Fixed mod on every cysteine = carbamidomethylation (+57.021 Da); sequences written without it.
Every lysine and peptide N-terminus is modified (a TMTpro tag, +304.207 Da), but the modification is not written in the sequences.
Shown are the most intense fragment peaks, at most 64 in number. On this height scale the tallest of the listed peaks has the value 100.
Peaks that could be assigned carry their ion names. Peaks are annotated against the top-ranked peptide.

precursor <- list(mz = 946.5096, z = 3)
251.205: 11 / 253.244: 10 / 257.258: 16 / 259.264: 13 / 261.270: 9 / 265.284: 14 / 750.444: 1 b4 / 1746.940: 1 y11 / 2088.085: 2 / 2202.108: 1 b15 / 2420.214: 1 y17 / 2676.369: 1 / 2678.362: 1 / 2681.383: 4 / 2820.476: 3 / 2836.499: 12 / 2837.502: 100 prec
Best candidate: IFANPEDCAGFGKGENAK
Estimated probability: 60%
Lower-ranked matches: something unlisted 40%
Precursor neutral mass: 2836.507 Da

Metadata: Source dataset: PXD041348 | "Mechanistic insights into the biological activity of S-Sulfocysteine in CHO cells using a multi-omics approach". The sample analysed here came from Cricetulus griseus. Recorded for this sample: run type: fraction series; strain: CHO-K1 GS; material: cells; extract: tryptic peptides, high pH reversed-phase fraction; fraction: fraction 3. The sample was digested using trypsin. MS/MS acquired on timsTOF Pro.